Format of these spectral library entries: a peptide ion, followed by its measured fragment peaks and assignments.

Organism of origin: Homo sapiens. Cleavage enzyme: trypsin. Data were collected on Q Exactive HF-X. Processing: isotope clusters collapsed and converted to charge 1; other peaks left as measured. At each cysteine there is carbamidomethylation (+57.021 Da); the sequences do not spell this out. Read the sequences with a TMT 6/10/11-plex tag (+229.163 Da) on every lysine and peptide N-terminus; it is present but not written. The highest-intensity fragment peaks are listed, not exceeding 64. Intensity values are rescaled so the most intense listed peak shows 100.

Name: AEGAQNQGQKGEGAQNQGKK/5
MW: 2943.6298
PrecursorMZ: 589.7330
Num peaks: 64
101.071 22 imm(Q)
141.102 19
144.066 22
169.098 14
173.150 7
175.119 10
189.087 20
226.083 10
230.171 100 cleaved tag
255.146 11
313.244 7
330.271 10
376.277 7 y1
430.250 7 b2
446.246 9
487.273 36 b3
526.357 21
530.315 17 a4
539.983 7
558.310 35 b4
573.326 10
575.337 9
630.562 7
644.336 17
644.770 7
664.180 18
664.381 12
686.369 18 b5
790.557 18 y3
918.615 9 y4
971.594 13
1032.660 28 y5
1085.637 14
1088.629 23
1146.180 20
1156.673 12
1160.718 10 y6
1284.734 13
1288.778 16 y8
1445.792 7
1456.820 7 y10-H2O
1474.841 15 y10
1519.838 15
1619.939 8
1674.957 52
1766.590 19
1789.987 7
1832.102 15 y11
1860.060 14
1960.157 10 y12
2017.182 56 y13
2062.100 8
2128.214 9 y14-NH3
2134.229 8
2145.244 10 y14
2259.283 14 y15
2477.382 8
2605.433 14
2635.405 9
2675.478 14
2772.499 15
2787.523 87
3158.745 16
3161.751 8
Certainty: near certain

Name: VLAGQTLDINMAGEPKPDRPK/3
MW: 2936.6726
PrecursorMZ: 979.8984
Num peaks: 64
110.072 3
138.055 2
155.126 3
156.124 2
158.137 3
173.150 4
175.120 2
176.160 4
188.160 3
230.171 48 cleaved tag
254.162 2 internal RP
301.245 20 a1
329.240 36 b1
330.167 3 internal TLD
376.277 5 y1
386.262 3
414.329 3 a2
442.324 22 b2
473.330 9 y2
513.362 15 b3
570.383 7 b4
587.410 4
612.405 3 y3-NH3
629.432 33 y3
667.400 3 internal PKPD
698.442 13 b5
781.480 5 b6-H2O
799.490 12 b6
824.487 2 y5-NH3
841.513 10 y5
912.576 4 b7
1009.591 3 b8-H2O
1027.602 21 b8
1140.694 10 b9
1254.729 4 b10
1278.799 6 y7-NH3
1295.824 54 y7
1385.770 4 b11
1424.866 3 y8
1481.888 13 y9
1552.926 5 y10
1642.874 5 b14
1683.965 3 y11
1684.975 4 y11 isotope
1754.965 3
1798.015 4 y12
1912.098 17
2027.123 4
2098.190 2
2241.256 4
2310.268 5
2426.337 8
2466.368 2
2497.374 7
2581.431 3
2593.435 2
2610.458 9
2709.530 3
2764.544 6
2766.547 4
2781.566 34
2894.667 2
2921.670 20
2938.694 100
Certainty: near certain

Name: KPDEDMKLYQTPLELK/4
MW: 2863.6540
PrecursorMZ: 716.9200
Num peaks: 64
101.071 2 imm(Q)
110.071 3
120.081 2
136.076 3 imm(Y)
169.134 4
173.150 2
175.119 2
183.150 3
197.129 2
211.145 2
230.171 21 cleaved tag
248.181 2
325.187 3
376.277 12 y1
416.258 2
489.361 7 y2
559.435 5 a1
587.430 6 b1
618.404 7 y3
642.406 2
691.354 3
725.489 5
731.488 3 y4
742.515 5
799.509 7 b3
828.542 10 y5
862.548 2
879.575 4
929.589 2 y6
1007.634 2
1043.580 6 b5
1075.605 2
1108.682 4
1219.712 1
1236.740 6
1244.824 2
1257.709 2
1274.733 6
1276.740 10
1335.809 4
1368.801 23
1388.834 2
1415.838 10
1432.863 100
1487.835 2
1503.887 2 a7
1531.879 4 b7
1616.969 4 a8
1644.964 6 b8
1780.033 4 a9
1808.027 6 b9
1825.054 2
1908.092 5 a10
1936.087 13 b10
1992.110 2
1993.115 4
2009.140 4 a11
2019.124 5 b11-H2O
2037.134 6 b11
2147.647 3
2709.544 4
2846.648 2
3267.812 2
3425.943 6
Certainty: near certain

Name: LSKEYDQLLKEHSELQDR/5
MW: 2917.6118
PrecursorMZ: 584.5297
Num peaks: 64
101.071 8 imm(Q)
102.055 4 imm(E)
110.071 37 imm(H)
120.081 4
136.076 16 imm(Y)
158.093 5 y1-NH3
175.119 31 y1
221.104 4
230.171 48 cleaved tag
343.255 5 b1
376.276 9
386.261 7
418.205 7 y3
471.350 5 internal LK
487.308 6 internal KE
489.361 7
531.290 15 y4
541.392 7
581.129 3 parent-NH3^5+
581.329 4 parent-NH3^5+ isotope
600.393 4 internal LKE
660.332 8 y5
747.364 26 y6
787.545 11 b3
803.505 5
866.414 3 y7-H2O
884.424 10 y7
888.593 9 a4
916.588 36 b4
1013.467 4 y8
1021.609 4
1039.562 5
1051.657 4 a5
1079.652 15 b5
1121.679 4
1149.670 11
1194.680 100 b6
1211.706 19
1263.759 5
1294.744 10 a7
1322.739 52 b7
1370.725 16 y9
1407.829 4 a8
1435.823 14 b8
1465.801 4 y10-H2O
1483.811 19 y10
1548.911 4 b9
1593.984 11
1595.988 17
1596.891 5 y11
1707.928 5 y12-NH3
1735.087 4
1752.110 80
1878.171 6 a10
1880.089 4
1906.167 23 b10
2007.215 14 a11
2018.177 4 b11-NH3
2035.209 29 b11
2144.272 6 a12
2172.269 4 b12
2259.297 4 b13
2744.471 6
2763.509 5
Certainty: near certain

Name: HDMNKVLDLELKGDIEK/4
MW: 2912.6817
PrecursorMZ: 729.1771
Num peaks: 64
104.053 9 imm(M)
110.072 10 imm(H)
120.081 15
136.076 8
155.126 7
156.124 8
173.150 10
175.119 17
176.160 6
186.153 5
188.160 5
230.171 99 cleaved tag
317.194 17
367.230 6 b1
376.277 19 y1
436.284 13
436.785 82
482.257 14 b2
487.309 7 y2-H2O
529.275 36
618.404 13 y3
644.451 6
647.341 16
715.488 11
761.332 5
778.382 9
790.454 11 y5
800.578 14
828.573 7
872.563 8
892.422 7
1015.030 12
1084.600 9 b5
1103.682 9
1131.678 16
1183.668 7 b6
1209.807 6
1217.726 15
1239.713 15
1245.720 98
1260.796 8 y7
1316.796 8
1344.790 17
1359.687 7
1377.894 6
1405.714 7
1411.780 24 b8
1492.746 7
1502.924 14 y9
1653.908 7 b10
1708.822 7
1778.095 25
2122.268 11
2141.180 6
2296.302 16 b14
2432.448 11 y15
2547.478 5 y16
2599.436 6
2605.444 7
2684.538 9
2740.562 11
2757.575 75
2896.688 6
2913.699 100 parent
Certainty: near certain